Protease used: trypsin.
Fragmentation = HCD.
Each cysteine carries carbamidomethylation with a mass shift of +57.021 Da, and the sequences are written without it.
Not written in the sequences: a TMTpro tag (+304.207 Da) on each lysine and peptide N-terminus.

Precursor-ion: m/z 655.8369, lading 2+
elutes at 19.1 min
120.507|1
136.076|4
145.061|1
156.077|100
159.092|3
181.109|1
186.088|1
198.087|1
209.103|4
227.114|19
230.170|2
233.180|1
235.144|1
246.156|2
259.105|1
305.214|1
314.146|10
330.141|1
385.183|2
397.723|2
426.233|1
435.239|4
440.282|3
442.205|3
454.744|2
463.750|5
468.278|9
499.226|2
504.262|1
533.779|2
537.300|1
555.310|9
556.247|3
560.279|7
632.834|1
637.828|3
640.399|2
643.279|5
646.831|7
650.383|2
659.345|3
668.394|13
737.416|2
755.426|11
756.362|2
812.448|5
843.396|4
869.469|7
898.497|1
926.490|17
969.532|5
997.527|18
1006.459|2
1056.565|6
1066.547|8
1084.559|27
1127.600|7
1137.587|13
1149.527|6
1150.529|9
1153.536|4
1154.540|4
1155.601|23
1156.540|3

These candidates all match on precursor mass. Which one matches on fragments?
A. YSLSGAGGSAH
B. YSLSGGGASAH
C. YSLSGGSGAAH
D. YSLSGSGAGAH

(B)

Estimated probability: 99%
Annotation: 156.077: y1+, 1084.559: b9+, 1155.601: b10+, 227.114: y2+, 997.527: b8+, 926.490: b7+, 1137.587: b10-H2O+, 668.394: b3+, 755.426: b4+, 314.146: y3+, 555.310: b2+, 468.278: b1+, 1066.547: b9-H2O+, 1127.600: a10+, 646.831: prec-H2O++, 869.469: b6+, 1056.565: a9+, 969.532: a8+, 812.448: b5+, 643.279: y8+, 843.396: y10+, 209.103: y2-H2O+, 136.076: imm(Y), 556.247: y7+, 442.205: y5+, 440.282: a1+, 650.383: b3-H2O+, 737.416: b4-H2O+, 385.183: y4+, 499.226: y6+, 640.399: a3+, 756.362: y9+, 259.105: internal-SGGG, 145.061: internal-SG, 898.497: a7+, 186.088: internal-GGA, 537.300: b2-H2O+, 305.214: tag ion